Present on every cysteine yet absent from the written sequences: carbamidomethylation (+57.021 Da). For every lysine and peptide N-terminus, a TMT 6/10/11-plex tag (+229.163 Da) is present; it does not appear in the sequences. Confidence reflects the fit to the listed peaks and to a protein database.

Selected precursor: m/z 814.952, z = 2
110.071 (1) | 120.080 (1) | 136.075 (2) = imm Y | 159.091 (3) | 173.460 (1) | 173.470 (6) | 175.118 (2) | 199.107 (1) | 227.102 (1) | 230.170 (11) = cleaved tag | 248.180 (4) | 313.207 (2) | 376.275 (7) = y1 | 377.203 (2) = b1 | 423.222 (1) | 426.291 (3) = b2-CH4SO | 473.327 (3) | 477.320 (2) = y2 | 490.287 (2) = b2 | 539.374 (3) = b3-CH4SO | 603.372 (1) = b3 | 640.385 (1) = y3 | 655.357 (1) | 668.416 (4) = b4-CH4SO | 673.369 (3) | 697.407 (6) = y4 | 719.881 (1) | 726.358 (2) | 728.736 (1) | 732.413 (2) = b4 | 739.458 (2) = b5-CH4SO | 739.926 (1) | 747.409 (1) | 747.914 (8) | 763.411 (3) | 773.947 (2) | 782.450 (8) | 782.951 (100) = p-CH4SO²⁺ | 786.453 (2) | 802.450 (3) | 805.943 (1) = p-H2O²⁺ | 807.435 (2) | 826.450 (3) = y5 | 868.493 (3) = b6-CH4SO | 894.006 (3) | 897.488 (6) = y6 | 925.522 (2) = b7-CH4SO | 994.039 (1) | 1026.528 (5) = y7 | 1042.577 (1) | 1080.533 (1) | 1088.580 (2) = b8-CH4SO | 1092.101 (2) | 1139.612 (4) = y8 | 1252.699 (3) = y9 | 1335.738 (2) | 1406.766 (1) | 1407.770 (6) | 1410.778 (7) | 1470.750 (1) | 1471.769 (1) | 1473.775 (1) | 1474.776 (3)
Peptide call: M[Oxidation]LLEAEGYTK, almost certain, 99%
Elemental formula: C67[13C]8H123N13[15N]2O22S
Monoisotopic mass: 1627.8897 Da
Bonds covered: 9 of 9
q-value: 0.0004
Species: Chaetomium thermophilum
Measured neutral mass: 1627.889 Da
Stretches of unproven order: none

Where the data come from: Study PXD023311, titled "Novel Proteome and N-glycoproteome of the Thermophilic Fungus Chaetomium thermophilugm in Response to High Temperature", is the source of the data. This one is from Thermochaetoides thermophila. The sample: strain: CGMCC 3.17990; material: mycelium; medium: CCM medium; time: 3 days growth; temperature: 30, 50 and 55 °C mixed in one TMT set; fraction: 2. Proteins were proteolysed with trypsin. The fragmentation method was HCD, and the measurements were made on Q Exactive Plus.